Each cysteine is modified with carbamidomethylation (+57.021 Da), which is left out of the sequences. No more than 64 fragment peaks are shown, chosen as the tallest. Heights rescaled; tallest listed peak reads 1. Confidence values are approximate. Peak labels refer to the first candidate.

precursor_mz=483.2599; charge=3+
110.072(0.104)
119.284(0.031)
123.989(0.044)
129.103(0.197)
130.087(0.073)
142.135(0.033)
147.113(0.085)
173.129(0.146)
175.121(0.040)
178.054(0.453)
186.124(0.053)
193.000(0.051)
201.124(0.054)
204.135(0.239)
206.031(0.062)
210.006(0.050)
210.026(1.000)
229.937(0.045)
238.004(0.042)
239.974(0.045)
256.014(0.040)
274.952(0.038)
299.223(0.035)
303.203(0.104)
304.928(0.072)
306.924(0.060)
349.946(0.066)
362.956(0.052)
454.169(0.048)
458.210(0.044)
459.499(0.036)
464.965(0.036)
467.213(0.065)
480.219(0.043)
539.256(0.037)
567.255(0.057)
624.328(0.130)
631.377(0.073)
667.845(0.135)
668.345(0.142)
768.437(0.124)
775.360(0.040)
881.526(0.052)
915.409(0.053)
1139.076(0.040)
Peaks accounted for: 147.113 y_1 | 204.135 y_2 | 303.203 y_3 | 631.377 y_7 | 768.437 y_8 | 881.526 y_9 | 624.328 y_13++ | 667.845 y_14++ | 201.124 b_2 | 567.255 b_6 | 129.103 y_1-H2O | 130.087 y_1-NH3 | 186.124 y_2-H2O | 173.129 a_2 | 539.256 a_6 | 110.072 immonium H | 668.345 y_14++ iso1
Match: LSGGDHIHAGTVVGK
Confidence: 0.99
Modifications: none; Formula: C62H102N20O20; Monoisotopic mass: 1446.7579 Da; Precursor error: -0.0 ppm; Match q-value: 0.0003; Protein: Ribulose bisphosphate carboxylase large chain (rbcL, O03042); Residues: 320-334; Neutral mass: 1446.758 Da; Order not fixed by the main ion series: G3-H6, A9-V12

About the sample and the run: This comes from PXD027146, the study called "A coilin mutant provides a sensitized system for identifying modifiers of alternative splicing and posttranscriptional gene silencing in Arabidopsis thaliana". Sample: Arabidopsis thaliana. Sample details: strain: Col-0; material: seedlings; time: 2 weeks old. Proteins were digested with trypsin. The peptide ions were fragmented by HCD; the mass spectrometer was Q Exactive.